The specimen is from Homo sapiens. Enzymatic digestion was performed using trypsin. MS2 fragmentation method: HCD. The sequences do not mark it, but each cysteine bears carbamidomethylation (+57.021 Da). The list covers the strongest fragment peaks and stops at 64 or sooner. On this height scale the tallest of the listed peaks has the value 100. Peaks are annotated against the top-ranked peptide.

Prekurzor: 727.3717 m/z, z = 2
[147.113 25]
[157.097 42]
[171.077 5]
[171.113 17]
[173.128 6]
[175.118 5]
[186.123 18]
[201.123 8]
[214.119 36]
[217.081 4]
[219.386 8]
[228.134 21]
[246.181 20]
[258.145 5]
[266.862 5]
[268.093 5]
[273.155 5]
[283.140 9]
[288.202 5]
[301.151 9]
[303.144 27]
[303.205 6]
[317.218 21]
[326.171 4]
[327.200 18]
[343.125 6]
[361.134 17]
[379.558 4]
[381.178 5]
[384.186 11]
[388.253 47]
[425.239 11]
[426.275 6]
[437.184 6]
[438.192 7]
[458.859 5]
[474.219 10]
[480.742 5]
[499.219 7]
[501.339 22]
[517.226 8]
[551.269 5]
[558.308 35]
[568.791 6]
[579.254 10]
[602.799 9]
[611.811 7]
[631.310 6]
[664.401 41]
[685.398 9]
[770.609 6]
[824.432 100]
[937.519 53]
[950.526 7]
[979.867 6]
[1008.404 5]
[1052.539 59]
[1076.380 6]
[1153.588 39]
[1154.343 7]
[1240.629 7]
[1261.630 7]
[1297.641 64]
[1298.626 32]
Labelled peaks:
y1 147.113
y2 246.181
y3 317.218
y4 388.253
y5 501.339
y6 664.401
y7 824.432
y8 937.519
y9 1052.539
y10 1153.588
y11 1240.629
y12 1297.641
b1 157.097
b2 214.119
b3 301.151
b5 517.226
y10-NH3++ 568.791
y11-H2O++ 611.811
b3-H2O 283.140
b4-H2O 384.186
b5-H2O 499.219
a2 186.123
a3 273.155
int. AV 171.113
int. TD 217.081
int. GSTD 361.134
int. LCY 437.184
Call: (+43.01)-LGSTDLCYIAAVK
Confidence: 0.99
PTMs: carbamylation on the N-terminus; Error: +0.4 ppm; Intensity explained: 67%; Source protein: Endoplasmic reticulum transmembrane helix translocase (ATP13A1, Q9HD20); Protein positions: 642-654; Stretches of unproven order: none